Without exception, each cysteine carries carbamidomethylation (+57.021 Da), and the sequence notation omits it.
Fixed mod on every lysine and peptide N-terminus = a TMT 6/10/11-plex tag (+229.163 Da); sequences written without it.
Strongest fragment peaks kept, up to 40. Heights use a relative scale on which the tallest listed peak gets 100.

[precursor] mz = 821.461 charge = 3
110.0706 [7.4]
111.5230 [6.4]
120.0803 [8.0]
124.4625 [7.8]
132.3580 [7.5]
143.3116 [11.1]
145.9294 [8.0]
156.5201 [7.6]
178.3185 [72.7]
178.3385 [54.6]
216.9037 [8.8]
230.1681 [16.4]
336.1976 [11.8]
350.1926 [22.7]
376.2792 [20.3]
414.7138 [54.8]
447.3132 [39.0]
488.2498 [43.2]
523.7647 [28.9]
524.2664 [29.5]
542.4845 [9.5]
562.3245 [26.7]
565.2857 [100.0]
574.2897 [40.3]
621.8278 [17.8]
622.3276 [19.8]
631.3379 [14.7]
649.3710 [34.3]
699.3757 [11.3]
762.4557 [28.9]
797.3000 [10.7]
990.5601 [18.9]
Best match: FNAHEFATLVIDILSDAK
Chance of being right: 0.99
Explained intensity: 71%; Cleavages seen: 11 of 17; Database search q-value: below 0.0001; From protein: ARF GTPase-activating protein GIT2 (GIT2, Q14161); Position in protein: 337-354; Taxon: Homo sapiens; Precursor neutral mass: 2461.361 Da
Peak labels:
376.2792 y1
447.3132 y2
649.3710 y4
762.4557 y5
990.5601 y7
562.3245 b3
699.3757 b4
350.1926 b4 2+
414.7138 b5 2+
488.2498 b6 2+
523.7647 b7 2+
574.2897 b8 2+
565.2857 b8-H2O 2+
621.8278 b9-H2O 2+
622.3276 b9-NH3 2+
110.0706 immonium H
120.0803 immonium F
230.1681 intact tag
524.2664 b7 2+ iso1

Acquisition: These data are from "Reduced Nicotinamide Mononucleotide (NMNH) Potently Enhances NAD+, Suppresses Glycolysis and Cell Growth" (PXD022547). The analysed material came from Homo sapiens. The sample: material: cultured cells. Proteins were cut into peptides with trypsin. Mass spectrometer: Orbitrap Fusion Lumos. Fragmentation method: HCD.